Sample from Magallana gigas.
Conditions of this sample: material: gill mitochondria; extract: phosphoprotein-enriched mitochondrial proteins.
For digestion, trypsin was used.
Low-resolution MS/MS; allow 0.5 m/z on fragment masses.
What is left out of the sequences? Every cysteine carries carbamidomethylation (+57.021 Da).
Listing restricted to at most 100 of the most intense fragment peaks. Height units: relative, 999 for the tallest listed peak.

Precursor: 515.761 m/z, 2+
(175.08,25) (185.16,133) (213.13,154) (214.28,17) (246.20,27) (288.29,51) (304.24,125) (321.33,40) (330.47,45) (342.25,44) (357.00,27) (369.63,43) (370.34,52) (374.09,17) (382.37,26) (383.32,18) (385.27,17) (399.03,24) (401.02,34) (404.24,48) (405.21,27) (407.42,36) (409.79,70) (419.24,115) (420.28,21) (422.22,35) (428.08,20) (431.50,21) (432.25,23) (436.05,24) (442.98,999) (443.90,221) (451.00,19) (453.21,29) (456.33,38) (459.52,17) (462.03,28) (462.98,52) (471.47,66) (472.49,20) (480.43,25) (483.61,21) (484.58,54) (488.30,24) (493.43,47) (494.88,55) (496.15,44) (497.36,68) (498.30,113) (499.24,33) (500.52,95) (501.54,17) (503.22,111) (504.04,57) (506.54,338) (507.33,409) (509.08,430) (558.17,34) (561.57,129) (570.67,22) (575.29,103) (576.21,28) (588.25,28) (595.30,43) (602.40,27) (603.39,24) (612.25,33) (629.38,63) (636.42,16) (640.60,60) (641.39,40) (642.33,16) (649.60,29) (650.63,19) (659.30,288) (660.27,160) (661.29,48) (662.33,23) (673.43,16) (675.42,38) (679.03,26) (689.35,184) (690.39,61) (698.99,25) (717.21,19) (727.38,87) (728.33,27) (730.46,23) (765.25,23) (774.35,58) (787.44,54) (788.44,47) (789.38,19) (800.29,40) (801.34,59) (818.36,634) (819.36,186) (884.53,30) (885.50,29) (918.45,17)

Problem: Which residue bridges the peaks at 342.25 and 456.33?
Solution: The gap amounts to 114.08; the matching residue is asparagine (N) at residue mass 114.04.

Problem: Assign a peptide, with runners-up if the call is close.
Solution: LVENGVDER (prob. 0.99)

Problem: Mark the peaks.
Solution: 175.08 = y(1)+, 304.24 = y(2)+, 419.24 = y(3)+, 575.29 = y(5)+, 689.35 = y(6)+, 818.36 = y(7)+, 213.13 = b(2)+, 342.25 = b(3)+, 456.33 = b(4)+, 612.25 = b(6)+, 727.38 = b(7)+, 801.34 = y(7)-NH3+, 595.30 = b(6)-NH3+, 185.16 = a(2)+, 506.54 = prec-H2O++, 420.28 = y(3)+ isotope, 576.21 = y(5)+ isotope, 690.39 = y(6)+ isotope, 728.33 = b(7)+ isotope, 819.36 = y(7)+ isotope

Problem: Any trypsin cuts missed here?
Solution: Missed sites: 0.

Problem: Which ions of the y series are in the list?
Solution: y1, y2, y3, y5, y6 and y7.

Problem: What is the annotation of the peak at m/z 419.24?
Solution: m/z 419.24 is identified as y(3)+, representing the last 3 residues (DER), charge 1+.